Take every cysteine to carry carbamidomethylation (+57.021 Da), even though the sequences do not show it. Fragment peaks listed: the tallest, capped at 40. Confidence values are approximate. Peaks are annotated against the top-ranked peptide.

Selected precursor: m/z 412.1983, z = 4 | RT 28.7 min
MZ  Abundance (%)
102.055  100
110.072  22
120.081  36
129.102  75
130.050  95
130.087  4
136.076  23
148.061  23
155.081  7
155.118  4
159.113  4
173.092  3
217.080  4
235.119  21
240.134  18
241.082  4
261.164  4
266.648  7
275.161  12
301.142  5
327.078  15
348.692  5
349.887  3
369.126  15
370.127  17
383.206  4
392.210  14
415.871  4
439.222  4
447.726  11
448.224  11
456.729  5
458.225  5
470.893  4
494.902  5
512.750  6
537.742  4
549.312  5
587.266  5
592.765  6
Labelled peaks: y1 +E 148.061 | b5 549.312 | b5++ 275.161 | b6++ +F 348.692 | b7++ +S 392.210 | b8++ +E 456.729 | y1-H2O 130.050 | y4-H2O 458.225 | y5-H2O 587.266 | b5-NH3++ 266.648 | b7-H2O++ 383.206 | b8-H2O++ 447.726 | b8-NH3++ 448.224 | int(SE) 217.080 | int(PH) 235.119 | imm. E 102.055 | imm. H 110.072 | imm. F 120.081
Peptide candidates:
1. KSVPHFSEEEKEAE | 90%
Mods: none | Theoretical neutral mass: 1644.7631 Da | Precursor error: +0.6 ppm | Share of listed intensity explained: 62% | Species: Mus musculus | Precursor neutral mass: 1644.764 Da | Order taken from the database: K1-H5, E9-A13

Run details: Sample source (organism): Mus musculus. Recorded for this sample: material: cerebrospinal fluid; time: adult. Enzymatic digestion was performed using trypsin. MS2 spectra: HCD, acquired on Q Exactive.